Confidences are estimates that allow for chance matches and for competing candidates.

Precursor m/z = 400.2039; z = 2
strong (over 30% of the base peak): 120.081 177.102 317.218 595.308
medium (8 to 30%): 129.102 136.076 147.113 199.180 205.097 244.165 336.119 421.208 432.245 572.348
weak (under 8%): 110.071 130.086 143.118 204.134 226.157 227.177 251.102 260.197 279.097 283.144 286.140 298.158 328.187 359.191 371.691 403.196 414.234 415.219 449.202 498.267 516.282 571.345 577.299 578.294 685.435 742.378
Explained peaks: 147.113 = y(1), 260.197 = y(2), 317.218 = y(3), 432.245 = y(4), 595.308 = y(5), 298.158 = y(5)++, 742.378 = y(6), 371.691 = y(6)++, 205.097 = b(2), 129.102 = y(1)-H2O, 130.086 = y(1)-NH3, 414.234 = y(4)-H2O, 415.219 = y(4)-NH3, 577.299 = y(5)-H2O, 177.102 = a(2), 251.102 = internal-YD-CO, 279.097 = internal-YD, 286.140 = internal-DGL, 336.119 = internal-YDG, 449.202 = internal-YDGL, 120.081 = immonium F, 136.076 = immonium Y
Possible identities:
1. GFYDGLK | secure
Modified residues: none
Elemental formula: C38H54N8O11
Share of listed intensity explained: 85%
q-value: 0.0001
Protein's organism: Akkermansia muciniphila
Observed mass: 798.393 Da

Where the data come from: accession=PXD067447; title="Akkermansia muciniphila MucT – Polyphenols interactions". Organism: Akkermansia muciniphila ATCC BAA-835. Recorded for this sample: strain: MucT (ATCC BAA-835); material: cells; medium: basal medium; treatment: vehicle control; time: 12 h. The peptides come from proteins digested with trypsin. Tandem mass spectra were obtained on Orbitrap Exploris 480 by means of HCD fragmentation.